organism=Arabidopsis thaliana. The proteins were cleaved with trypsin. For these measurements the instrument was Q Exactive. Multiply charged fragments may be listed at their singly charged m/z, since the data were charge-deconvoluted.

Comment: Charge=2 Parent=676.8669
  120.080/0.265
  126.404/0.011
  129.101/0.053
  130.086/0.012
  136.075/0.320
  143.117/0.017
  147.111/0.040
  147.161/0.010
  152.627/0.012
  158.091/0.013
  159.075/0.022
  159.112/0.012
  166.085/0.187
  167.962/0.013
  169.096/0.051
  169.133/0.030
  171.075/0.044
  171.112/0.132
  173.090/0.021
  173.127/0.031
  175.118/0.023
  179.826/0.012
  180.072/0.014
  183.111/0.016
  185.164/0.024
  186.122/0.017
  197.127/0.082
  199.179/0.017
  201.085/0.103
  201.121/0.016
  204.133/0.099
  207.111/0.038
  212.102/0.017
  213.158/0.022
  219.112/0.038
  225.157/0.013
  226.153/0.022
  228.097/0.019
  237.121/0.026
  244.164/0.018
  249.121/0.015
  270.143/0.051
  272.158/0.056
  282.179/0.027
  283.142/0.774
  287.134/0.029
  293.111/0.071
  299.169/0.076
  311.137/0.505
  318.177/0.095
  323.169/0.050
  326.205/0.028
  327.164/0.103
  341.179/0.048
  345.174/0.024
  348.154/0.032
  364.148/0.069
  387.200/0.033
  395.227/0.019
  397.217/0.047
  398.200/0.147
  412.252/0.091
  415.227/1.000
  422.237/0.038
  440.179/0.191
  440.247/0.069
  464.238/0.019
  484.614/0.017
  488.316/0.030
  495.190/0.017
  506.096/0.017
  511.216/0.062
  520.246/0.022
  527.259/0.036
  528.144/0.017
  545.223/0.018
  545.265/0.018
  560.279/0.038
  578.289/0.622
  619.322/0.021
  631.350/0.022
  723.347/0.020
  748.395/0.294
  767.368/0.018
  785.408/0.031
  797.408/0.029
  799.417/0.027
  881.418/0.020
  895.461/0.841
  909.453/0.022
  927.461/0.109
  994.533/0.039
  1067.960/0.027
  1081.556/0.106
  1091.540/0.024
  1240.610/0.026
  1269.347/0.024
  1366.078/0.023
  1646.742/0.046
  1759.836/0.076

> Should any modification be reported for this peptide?
No reportable modification.

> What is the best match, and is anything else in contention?
1. IGTSVFAVYPNGK 99%

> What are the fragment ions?
- imm(F), 120.080
- y1-H2O, 129.101
- y1-NH3, 130.086
- imm(Y), 136.075
- a2, 143.117
- y1, 147.111
- int GT, 159.075
- b2, 171.112
- y2-H2O, 186.122
- y2, 204.133
- int PN, 212.102
- int FA, 219.112
- a3, 244.164
- b3, 272.158
- y3, 318.177
- b4-H2O, 341.179
- int GTSV, 345.174
- y4-H2O, 397.217
- y4-NH3, 398.200
- y4, 415.227
- b5-H2O, 440.247
- y5, 578.289
- y7, 748.395
- y8, 895.461
- y9, 994.533
- y10, 1081.556

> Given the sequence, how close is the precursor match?
Theory gives m/z 676.8641; the error is then +4.2 ppm.